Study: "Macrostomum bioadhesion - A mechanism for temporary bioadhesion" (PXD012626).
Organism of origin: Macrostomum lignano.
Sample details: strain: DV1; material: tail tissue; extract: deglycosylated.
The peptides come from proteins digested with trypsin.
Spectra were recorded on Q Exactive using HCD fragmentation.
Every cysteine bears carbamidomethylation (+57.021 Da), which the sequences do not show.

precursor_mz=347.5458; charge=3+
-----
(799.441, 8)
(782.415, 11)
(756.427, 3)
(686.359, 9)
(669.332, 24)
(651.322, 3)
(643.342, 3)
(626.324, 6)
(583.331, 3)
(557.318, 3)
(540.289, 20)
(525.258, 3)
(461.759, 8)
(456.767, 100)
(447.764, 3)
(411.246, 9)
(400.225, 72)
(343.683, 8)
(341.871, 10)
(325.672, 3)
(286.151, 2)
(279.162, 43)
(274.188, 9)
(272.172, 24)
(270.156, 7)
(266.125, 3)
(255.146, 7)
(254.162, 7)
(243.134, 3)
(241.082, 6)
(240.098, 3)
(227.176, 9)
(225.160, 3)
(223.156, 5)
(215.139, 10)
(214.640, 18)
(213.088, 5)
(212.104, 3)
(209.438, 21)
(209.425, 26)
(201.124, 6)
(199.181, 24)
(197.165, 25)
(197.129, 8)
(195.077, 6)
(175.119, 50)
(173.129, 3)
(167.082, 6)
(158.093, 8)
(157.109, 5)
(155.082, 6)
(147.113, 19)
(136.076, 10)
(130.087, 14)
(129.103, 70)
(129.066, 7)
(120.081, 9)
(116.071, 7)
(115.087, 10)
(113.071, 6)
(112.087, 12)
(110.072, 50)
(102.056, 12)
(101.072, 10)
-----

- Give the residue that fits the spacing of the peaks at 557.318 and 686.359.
  Observed 129.041, residue mass 129.043, matched to glutamate (E).

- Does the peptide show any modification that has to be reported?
  No modifications to list.

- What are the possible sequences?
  {"KILEERPR": "very strong, 99%"}

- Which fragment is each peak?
  y1 at 175.119, y2 at 272.172, y3^2 at 214.640, y4 at 557.318, y4^2 at 279.162, y5 at 686.359, y5^2 at 343.683, y6 at 799.441, y6^2 at 400.225, y7^2 at 456.767, y1-H2O at 157.109, y1-NH3 at 158.093, y2-H2O at 254.162, y2-NH3 at 255.146, y3-NH3 at 411.246, y4-NH3 at 540.289, y4-H2O^2 at 270.156, y5-NH3 at 669.332, y6-NH3 at 782.415, y7-H2O^2 at 447.764, b2-NH3 at 225.160, p-NH3^3 at 341.871, internal IL-CO at 199.181, internal LE-CO at 215.139, internal IL at 227.176, internal LE at 243.134, internal ER at 286.151, immonium E at 102.056, immonium R-NH3 at 112.087

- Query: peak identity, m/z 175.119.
  You are looking at y1 at m/z 175.119, which corresponds to the last residue (R), charge 1+.

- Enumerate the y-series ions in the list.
  y1, y2, y3, y4, y5, y6 and y7.

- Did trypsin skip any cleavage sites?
  Yes, 1; the enzyme did not cut after K1.